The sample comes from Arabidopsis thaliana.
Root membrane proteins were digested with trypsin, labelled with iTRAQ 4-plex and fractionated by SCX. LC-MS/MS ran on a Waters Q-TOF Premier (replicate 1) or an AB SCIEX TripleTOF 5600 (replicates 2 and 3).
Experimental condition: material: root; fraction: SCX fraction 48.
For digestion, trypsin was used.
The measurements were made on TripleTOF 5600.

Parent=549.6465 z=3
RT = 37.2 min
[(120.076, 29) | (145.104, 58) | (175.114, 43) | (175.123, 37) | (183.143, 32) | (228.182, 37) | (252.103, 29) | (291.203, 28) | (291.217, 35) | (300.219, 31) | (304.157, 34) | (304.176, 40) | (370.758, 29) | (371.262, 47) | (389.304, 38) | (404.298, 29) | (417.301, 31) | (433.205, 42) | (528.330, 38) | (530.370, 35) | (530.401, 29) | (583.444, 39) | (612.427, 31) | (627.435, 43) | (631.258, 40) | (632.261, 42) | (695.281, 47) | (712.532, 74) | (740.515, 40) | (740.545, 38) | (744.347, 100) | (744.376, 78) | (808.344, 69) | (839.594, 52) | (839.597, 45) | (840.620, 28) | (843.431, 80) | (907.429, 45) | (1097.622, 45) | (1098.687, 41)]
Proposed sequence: (+144.10)-K(+144.10)LPIVLM(+15.99)DEER
Certainty: 99%
Monoisotopic mass: 1645.9317 Da
Mass error: -8.5 ppm
Intensity explained: 32%
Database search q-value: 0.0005
Fragment ions: 304.157 y(2)+; 433.205 y(3)+; 808.344 y(6)+; 907.429 y(7)+; 417.301 b(1)+; 530.401 b(2)+; 627.435 b(3)+; 740.515 b(4)+; 370.758 b(4)++; 839.597 b(5)+; 744.347 y(6)-CH4SO+; 389.304 a(1)+